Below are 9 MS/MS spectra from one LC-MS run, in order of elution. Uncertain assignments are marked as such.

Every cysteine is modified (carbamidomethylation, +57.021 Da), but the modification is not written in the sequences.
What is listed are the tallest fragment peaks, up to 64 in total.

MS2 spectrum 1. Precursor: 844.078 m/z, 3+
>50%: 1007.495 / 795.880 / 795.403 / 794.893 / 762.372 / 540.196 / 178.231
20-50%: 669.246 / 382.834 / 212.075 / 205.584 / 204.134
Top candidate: SEGHEEKPLPPAQSQTQEGGPAAGK
Confidence: about even, 60%
Close rivals: none
Peaks accounted for: 204.134 -> y2 | 762.372 -> y16^2 | 540.196 -> b5 | 669.246 -> b6 | 1007.495 -> b9

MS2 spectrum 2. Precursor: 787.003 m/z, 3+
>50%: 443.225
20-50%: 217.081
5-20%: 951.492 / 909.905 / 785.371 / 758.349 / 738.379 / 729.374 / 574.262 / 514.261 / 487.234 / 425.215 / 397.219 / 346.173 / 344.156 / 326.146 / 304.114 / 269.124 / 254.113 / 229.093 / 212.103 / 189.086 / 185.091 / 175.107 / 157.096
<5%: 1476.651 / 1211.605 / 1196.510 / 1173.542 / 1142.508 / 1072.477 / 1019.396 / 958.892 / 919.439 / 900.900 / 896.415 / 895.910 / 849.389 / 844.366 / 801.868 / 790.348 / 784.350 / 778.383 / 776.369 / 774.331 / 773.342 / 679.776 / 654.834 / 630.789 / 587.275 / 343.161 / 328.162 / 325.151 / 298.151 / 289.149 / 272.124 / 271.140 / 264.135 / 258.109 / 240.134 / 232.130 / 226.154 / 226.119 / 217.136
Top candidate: SESPTCKS[Phospho]CKSELPSSAPGGGGV
Confidence: about even, 50%
Close rivals: SESPTCKSCKS[Phospho]ELPSSAPGGGGV (less likely, 35%); SESPT[Phospho]CKSCKSELPSSAPGGGGV (less likely, 5%); SESPTCKSCKSELPS[Phospho]SAPGGGGV (less likely, 5%)
These differ only in where the modification sits.
Peaks accounted for (best match): 175.107 -> y2 | 232.130 -> y3 | 289.149 -> y4 | 346.173 -> y5 | 443.225 -> y6 | 514.261 -> y7 | 785.371 -> y10 | 849.389 -> y17^2 | 217.081 -> b2 | 304.114 -> b3 | 790.348 -> b7 | 958.892 -> b17^2 | 157.096 -> y2-18 | 271.140 -> y4-18 | 1019.396 -> b9-98 | 1476.651 -> b13-98 | 909.905 -> b17-98^2 | 1072.477 -> b22-98^2 | 189.086 -> a2 | 185.091 -> internal-SP | 212.103 -> internal-PGG | 226.119 -> internal-APG | 229.093 -> internal-GGGG | 254.113 -> internal-PSS-18 | 269.124 -> internal-PGGG | 272.124 -> internal-PSS | 326.146 -> internal-PGGGG | 343.161 -> internal-PSSA | 487.234 -> internal-PTCK

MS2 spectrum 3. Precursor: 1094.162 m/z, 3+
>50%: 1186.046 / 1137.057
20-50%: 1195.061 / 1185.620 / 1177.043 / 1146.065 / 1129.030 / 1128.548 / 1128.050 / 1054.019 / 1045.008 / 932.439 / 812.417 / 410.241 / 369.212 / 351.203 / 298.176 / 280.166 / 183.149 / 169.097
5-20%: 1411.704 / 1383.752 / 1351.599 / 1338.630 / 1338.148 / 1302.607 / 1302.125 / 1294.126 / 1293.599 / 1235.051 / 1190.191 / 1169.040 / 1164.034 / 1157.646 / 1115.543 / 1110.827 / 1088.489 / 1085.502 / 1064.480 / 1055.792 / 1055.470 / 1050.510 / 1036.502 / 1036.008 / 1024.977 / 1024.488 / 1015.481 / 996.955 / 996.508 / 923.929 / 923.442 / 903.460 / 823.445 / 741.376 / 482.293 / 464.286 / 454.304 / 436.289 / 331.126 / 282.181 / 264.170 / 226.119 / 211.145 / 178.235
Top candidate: APISLSQDPSPPLNGSTTSCGPDRRT[Phospho]PS[Phospho]PK
Confidence: more likely than not, 70%
Close rivals: APISLSQDPS[Phospho]PPLNGSTTSCGPDRRTPS[Phospho]PK (less likely, 5%)
These differ only in where the modification sits.
Peaks accounted for (best match): 1235.051 -> y22^2 | 169.097 -> b2 | 282.181 -> b3 | 369.212 -> b4 | 482.293 -> b5 | 812.417 -> b8 | 996.508 -> b10 | 410.241 -> y4-98 | 903.460 -> y7-98 | 1115.543 -> y9-98 | 996.955 -> y18-98^2 | 1186.046 -> y22-98^2 | 264.170 -> b3-18 | 351.203 -> b4-18 | 464.286 -> b5-18 | 1338.148 -> b26-98^2 | 454.304 -> a5 | 1088.489 -> precursor-17^3 | 280.166 -> internal-PIS-18 | 298.176 -> internal-PIS | 331.126 -> internal-SQD

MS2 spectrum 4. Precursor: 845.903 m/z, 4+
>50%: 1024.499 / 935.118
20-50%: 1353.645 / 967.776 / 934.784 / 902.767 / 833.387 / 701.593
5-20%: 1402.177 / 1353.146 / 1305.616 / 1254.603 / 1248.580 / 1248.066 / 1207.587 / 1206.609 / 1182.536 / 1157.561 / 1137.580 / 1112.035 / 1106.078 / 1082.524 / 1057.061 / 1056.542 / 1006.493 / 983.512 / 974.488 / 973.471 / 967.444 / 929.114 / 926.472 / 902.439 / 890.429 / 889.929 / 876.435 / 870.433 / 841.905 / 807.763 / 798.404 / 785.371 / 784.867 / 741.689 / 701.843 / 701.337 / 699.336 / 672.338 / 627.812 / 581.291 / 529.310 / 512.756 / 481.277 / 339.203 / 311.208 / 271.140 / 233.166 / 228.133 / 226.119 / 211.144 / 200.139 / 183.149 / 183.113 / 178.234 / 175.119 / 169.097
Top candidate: AAAGPLPPISADTRDQFGSSHS[Phospho]LPEVQQHMR
Confidence: about even, 60%
Close rivals: AAAGPLPPIS[Phospho]ADTRDQFGSSHSLPEVQQHMR (less likely, 10%); AAAGPLPPISADTRDQFGSS[Phospho]HSLPEVQQHMR (less likely, 5%); AAAGPLPPISADT[Phospho]RDQFGSSHSLPEVQQHMR (less likely, 5%)
These differ only in where the modification sits.
Peaks accounted for (best match): 175.119 -> y1 | 699.336 -> y5 | 798.404 -> y6 | 1024.499 -> y8 | 512.756 -> y8^2 | 1137.580 -> y9 | 967.444 -> y25^3 | 271.140 -> b4 | 481.277 -> b6 | 1006.493 -> y8-18 | 1206.609 -> y10-98 | 672.338 -> y11-98^2 | 1353.146 -> y24-98^2 | 967.776 -> y25^3 M+1 | 1353.645 -> y24-98^2 M+1

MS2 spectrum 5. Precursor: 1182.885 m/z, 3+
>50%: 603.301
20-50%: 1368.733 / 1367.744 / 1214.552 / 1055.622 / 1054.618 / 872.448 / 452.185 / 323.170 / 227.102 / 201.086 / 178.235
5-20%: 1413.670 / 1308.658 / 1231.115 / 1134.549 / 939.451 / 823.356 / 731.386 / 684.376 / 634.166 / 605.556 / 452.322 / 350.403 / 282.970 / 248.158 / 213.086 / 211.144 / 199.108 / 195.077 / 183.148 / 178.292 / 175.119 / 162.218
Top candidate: HSGTS[Phospho]PQAS[Phospho]PALLTEEGSPTAPTDPILKPEETK
Confidence: less likely, 15%
Close rivals: HSGTS[Phospho]PQASPALLTEEGS[Phospho]PTAPTDPILKPEETK (less likely, 10%); HSGTSPQAS[Phospho]PALLTEEGS[Phospho]PTAPTDPILKPEETK (less likely, 5%); HSGTSPQASPALLT[Phospho]EEGS[Phospho]PTAPTDPILKPEETK (less likely, 5%)
These differ only in where the modification sits.
Peaks accounted for (best match): 248.158 -> y2 | 603.301 -> y5 | 731.386 -> y6 | 1054.618 -> y9 | 1367.744 -> y12 | 684.376 -> y12^2 | 452.185 -> b5-98 | 452.322 -> internal-PILK | 1055.622 -> y9 M+1

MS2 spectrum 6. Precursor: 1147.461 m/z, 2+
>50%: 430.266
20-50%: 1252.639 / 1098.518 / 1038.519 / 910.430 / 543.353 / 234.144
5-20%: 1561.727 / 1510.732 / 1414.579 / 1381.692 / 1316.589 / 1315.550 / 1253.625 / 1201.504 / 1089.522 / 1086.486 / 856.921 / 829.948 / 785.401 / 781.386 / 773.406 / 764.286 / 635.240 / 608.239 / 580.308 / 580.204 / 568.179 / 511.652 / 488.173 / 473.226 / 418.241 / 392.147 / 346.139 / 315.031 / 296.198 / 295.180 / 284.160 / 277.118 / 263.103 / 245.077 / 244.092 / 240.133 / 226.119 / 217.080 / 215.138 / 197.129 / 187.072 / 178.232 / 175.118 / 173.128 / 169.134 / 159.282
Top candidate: GGEFDEFVNDDT[Phospho]DDDLPVSK
Confidence: highly likely, 90%
Close rivals: none
Peaks accounted for: 234.144 -> y2 | 430.266 -> y4 | 543.353 -> y5 | 773.406 -> y7 | 244.092 -> b3 | 635.240 -> b6 | 1086.486 -> y10-98 | 1201.504 -> y11-98 | 1315.550 -> y12-98 | 1561.727 -> y14-98 | 488.173 -> b5-18 | 764.286 -> b7-18 | 284.160 -> internal-PVS | 392.147 -> internal-EFD

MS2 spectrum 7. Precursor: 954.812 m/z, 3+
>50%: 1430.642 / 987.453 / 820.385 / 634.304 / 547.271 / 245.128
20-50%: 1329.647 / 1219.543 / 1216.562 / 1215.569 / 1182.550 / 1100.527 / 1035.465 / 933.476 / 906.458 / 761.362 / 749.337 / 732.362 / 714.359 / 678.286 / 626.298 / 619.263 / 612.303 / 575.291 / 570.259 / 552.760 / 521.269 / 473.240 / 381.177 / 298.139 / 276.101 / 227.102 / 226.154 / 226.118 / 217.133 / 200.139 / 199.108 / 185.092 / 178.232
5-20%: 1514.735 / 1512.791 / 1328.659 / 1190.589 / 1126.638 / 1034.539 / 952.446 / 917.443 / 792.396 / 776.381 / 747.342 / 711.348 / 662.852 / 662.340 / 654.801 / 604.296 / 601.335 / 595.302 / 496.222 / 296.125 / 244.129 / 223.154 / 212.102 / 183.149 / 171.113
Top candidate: LPLTRS[Phospho]QNNFVAILDLPEGEHQYK
Confidence: about even, 55%
Close rivals: LPLT[Phospho]RSQNNFVAILDLPEGEHQYK (less likely, 35%)
These differ only in where the modification sits.
Peaks accounted for (best match): 575.291 -> y4 | 761.362 -> y6 | 381.177 -> y6^2 | 987.453 -> y8 | 1100.527 -> y9 | 1215.569 -> y10 | 1328.659 -> y11 | 1512.791 -> y13 | 552.760 -> b9^2 | 626.298 -> b10^2 | 711.348 -> b12^2 | 183.149 -> a2 | 1216.562 -> y10 M+1

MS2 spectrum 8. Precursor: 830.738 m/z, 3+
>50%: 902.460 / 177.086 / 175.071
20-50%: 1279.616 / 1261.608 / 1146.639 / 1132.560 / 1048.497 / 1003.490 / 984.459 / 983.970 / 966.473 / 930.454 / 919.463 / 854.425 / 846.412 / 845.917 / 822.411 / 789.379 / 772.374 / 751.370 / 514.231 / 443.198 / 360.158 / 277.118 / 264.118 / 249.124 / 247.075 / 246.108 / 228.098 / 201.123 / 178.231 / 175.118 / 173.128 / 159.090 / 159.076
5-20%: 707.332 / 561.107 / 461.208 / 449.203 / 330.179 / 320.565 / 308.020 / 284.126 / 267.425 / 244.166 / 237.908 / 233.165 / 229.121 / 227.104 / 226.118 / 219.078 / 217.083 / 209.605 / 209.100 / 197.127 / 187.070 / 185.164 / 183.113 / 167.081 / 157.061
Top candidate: MDLTAKELTEEKETAFEFLSSA
Confidence: almost certain, 99%
Close rivals: none
Peaks accounted for: 177.086 -> y2 | 264.118 -> y3 | 247.075 -> b2 | 360.158 -> b3 | 461.208 -> b4 | 789.379 -> b7 | 902.460 -> b8 | 1132.560 -> b10 | 1261.608 -> b11 | 845.917 -> b15^2 | 919.463 -> b16^2 | 983.970 -> b17^2 | 159.076 -> y2-18 | 246.108 -> y3-18 | 443.198 -> b4-18 | 514.231 -> b5-18 | 751.370 -> b13-17^2 | 1048.497 -> b18-18^2 | 219.078 -> a2 | 157.061 -> internal-SS-18 | 173.128 -> internal-LS-28 | 175.071 -> internal-SS | 183.113 -> internal-LS-18 | 201.123 -> internal-LS | 229.121 -> internal-DL | 249.124 -> internal-FE-28 | 277.118 -> internal-FE | 449.203 -> internal-ETAF | 846.412 -> b15^2 M+1

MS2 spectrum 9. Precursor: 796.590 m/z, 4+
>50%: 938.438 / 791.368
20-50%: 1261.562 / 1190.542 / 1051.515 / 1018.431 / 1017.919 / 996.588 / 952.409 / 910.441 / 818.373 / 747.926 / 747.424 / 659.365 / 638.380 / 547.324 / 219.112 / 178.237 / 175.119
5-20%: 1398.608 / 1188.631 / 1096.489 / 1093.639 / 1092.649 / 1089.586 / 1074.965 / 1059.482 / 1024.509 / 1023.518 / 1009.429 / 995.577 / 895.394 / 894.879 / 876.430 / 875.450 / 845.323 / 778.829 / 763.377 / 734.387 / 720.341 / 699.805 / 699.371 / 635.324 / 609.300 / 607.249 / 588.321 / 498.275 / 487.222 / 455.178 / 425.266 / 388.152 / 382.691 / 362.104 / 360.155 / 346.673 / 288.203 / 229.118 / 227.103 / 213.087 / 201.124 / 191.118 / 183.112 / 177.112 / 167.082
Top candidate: GYDRDIAFIMDDFQHAMS[Phospho]DSEAYHLR
Confidence: highly likely, 85%
Close rivals: GYDRDIAFIMDDFQHAMSDS[Phospho]EAYHLR (less likely, 10%)
These differ only in where the modification sits.
Peaks accounted for (best match): 175.119 -> y1 | 288.203 -> y2 | 425.266 -> y3 | 588.321 -> y4 | 659.365 -> y5 | 875.450 -> y7 | 607.249 -> b5 | 720.341 -> b6 | 791.368 -> b7 | 938.438 -> b8 | 1051.515 -> b9 | 487.222 -> y8-17^2 | 1059.482 -> y9-98 | 1190.542 -> y10-98 | 1261.562 -> y11-98 | 1398.608 -> y12-98 | 699.805 -> y12-98^2 | 894.879 -> y15-98^2 | 952.409 -> y16-98^2 | 1017.919 -> y17-98^2 | 763.377 -> a7 | 910.441 -> a8 | 191.118 -> internal-AF-28 | 201.124 -> internal-DI-28 | 219.112 -> internal-AF | 229.118 -> internal-DI | 362.104 -> internal-MDD

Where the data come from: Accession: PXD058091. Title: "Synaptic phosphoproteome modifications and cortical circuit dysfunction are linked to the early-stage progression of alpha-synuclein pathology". The sample was sourced from Mus musculus. Sample conditions: strain: C57; material: sensorimotor cortex homogenate; treatment: alpha-synuclein preformed fibrils; time: 3 months post-injection; extract: phosphopeptide enrichment (PolyMAC). Cleavage enzyme: trypsin. How were the spectra acquired? On Orbitrap Fusion Lumos, using HCD.